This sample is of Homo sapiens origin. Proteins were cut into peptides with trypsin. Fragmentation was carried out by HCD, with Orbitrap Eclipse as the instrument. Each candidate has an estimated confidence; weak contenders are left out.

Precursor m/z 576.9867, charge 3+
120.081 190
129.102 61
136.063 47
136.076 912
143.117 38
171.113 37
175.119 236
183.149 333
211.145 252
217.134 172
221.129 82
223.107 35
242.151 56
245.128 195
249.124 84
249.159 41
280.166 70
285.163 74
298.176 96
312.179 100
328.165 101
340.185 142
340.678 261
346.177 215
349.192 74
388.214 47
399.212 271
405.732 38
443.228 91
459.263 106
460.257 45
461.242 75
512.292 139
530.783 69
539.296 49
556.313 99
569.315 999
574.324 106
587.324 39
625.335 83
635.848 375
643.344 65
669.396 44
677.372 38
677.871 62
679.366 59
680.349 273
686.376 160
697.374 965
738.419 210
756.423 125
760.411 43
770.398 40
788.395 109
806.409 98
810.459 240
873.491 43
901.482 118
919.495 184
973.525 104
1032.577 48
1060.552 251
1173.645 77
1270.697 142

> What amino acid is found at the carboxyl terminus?
Arginine (R)

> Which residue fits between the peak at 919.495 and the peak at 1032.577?
The gap is 113.082, which matches leucine or isoleucine (L/I), residue mass 113.084.

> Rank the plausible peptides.
LPFTPLSYIQGLSHR, 98%

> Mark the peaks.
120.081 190 imm(F)
129.102 61 ?
136.063 47 ?
136.076 912 imm(Y)
143.117 38 internal GL-CO
171.113 37 internal GL
175.119 236 y1
183.149 333 a2
211.145 252 b2
217.134 172 internal PF-CO
221.129 82 internal FT-CO
223.107 35 ?
242.151 56 internal IQ
245.128 195 internal PF
249.124 84 internal FT
249.159 41 ?
280.166 70 internal PLS-H2O
285.163 74 y5++
298.176 96 internal PLS
312.179 100 y2
328.165 101 internal PFT-H2O
340.185 142 y6-H2O++
340.678 261 y6-NH3++
346.177 215 internal PFT
349.192 74 y6++
388.214 47 ?
399.212 271 y3
405.732 38 y7++
443.228 91 internal PFTP
459.263 106 b4
460.257 45 ?
461.242 75 internal PLSY
512.292 139 y4
530.783 69 y9++
539.296 49 y14+++
556.313 99 b5
569.315 999 y5
574.324 106 internal PLSYI
587.324 39 y10++
625.335 83 ?
635.848 375 y11++
643.344 65 internal PFTPLS
669.396 44 b6
677.372 38 y12-H2O++
677.871 62 y12-NH3++
679.366 59 y6-H2O
680.349 273 y6-NH3
686.376 160 y12++
697.374 965 y6
738.419 210 b7-H2O
756.423 125 b7
760.411 43 ?
770.398 40 ?
788.395 109 ?
806.409 98 ?
810.459 240 y7
873.491 43 ?
901.482 118 b8-H2O
919.495 184 b8
973.525 104 y8
1032.577 48 b9
1060.552 251 y9
1173.645 77 y10
1270.697 142 y11